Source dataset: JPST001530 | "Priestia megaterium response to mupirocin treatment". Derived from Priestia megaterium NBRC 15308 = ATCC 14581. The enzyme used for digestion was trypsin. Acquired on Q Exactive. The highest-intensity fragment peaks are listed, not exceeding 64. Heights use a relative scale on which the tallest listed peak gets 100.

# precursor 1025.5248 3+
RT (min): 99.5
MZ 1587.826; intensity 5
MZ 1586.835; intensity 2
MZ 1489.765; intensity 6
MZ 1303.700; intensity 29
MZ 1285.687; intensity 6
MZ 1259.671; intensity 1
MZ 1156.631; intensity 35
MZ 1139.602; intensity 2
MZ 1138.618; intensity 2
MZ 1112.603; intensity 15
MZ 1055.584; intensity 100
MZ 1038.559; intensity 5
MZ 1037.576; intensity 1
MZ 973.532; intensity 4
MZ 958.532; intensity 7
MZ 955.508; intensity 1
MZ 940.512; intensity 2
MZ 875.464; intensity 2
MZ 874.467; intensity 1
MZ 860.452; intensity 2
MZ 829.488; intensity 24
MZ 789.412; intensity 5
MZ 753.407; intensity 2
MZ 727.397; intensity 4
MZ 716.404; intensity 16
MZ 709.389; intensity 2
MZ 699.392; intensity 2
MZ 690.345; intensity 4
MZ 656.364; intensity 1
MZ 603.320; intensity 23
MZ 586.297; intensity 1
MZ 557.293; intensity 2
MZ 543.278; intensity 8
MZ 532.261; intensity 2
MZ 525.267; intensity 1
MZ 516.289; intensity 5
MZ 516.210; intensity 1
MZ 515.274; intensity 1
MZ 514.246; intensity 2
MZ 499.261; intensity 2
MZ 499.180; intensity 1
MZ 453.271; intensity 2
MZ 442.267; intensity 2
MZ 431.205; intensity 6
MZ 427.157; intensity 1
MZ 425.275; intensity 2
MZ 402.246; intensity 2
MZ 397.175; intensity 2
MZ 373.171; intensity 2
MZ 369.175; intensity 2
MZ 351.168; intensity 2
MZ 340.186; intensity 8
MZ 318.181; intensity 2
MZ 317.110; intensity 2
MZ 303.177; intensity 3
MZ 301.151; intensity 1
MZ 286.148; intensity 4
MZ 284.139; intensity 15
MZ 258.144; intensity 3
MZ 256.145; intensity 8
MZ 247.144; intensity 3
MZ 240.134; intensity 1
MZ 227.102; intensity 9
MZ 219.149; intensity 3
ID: ALKEDGIFVAQSDNPWFTPELISNVQR (99%)
Matched intensity: 83% | Bond coverage: 17 of 26 | Protein match: Polyamine aminopropyltransferase (speE, A0A0B6AWC9) | Location: 178-204 | Observed mass: 3073.553 Da | Order not fixed by the main ion series: A1-E4, G6-I7, A10-S12, D13-N14, P15-W16, Q26-R27
Ions assigned:
internal FV-CO: 219.15
internal PE: 227.10
internal KE-H2O: 240.13
internal FV: 247.14
internal PW-CO: 256.15
internal KE: 258.14
internal PW: 284.14
y2-NH3: 286.15
internal SNV: 301.15
y2: 303.18
internal SDN: 317.11
internal GIF: 318.18
internal PEL: 340.19
internal KED: 373.17
y3: 402.25
internal PWF: 431.21
b4: 442.27
internal PELI: 453.27
y4-NH3: 499.26
y4: 516.29
b5: 557.29
y5-NH3: 586.30
y5: 603.32
b7-H2O: 709.39
y6: 716.40
b7: 727.40
y7: 829.49
b8: 874.47
y8-H2O: 940.51
y8: 958.53
b9: 973.53
y9-H2O: 1037.58
y9-NH3: 1038.56
y9: 1055.58
y10-H2O: 1138.62
y10-NH3: 1139.60
y10: 1156.63
b12: 1259.67
y11-H2O: 1285.69
y11: 1303.70
y13: 1586.84